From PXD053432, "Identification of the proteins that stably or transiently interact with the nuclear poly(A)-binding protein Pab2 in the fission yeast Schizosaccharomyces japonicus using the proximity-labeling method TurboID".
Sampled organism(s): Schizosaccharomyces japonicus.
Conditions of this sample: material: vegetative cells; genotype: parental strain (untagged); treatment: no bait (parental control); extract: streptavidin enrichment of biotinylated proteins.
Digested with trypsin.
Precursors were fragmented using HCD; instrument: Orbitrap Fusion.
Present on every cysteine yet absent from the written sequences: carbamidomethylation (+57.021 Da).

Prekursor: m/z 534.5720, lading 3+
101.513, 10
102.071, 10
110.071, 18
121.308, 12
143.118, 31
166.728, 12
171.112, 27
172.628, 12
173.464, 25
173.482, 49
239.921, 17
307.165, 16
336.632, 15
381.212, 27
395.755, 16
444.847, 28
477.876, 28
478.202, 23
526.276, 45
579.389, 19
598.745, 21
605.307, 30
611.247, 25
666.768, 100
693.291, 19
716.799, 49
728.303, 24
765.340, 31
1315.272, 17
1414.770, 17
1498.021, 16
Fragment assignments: 110.07 (imm H) | 143.12 (a2) | 171.11 (b2) | 381.21 (y3) | 444.85 (y11 3+) | 605.31 (y5) | 611.25 (b11 2+) | 666.77 (y11 2+) | 728.30 (b13 2+) | 765.34 (y6)
Proposed peptides:
- GIVHEDGECSHYAK (prob. 0.90)
Mods: only the fixed ones
Molecular formula: C67H100N20O24S
Intensity explained: 43%
Bond coverage: 6 of 13
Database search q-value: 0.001
Protein match: Methionine aminopeptidase (fma2, T0TB01)
Observed mass: 1600.694 Da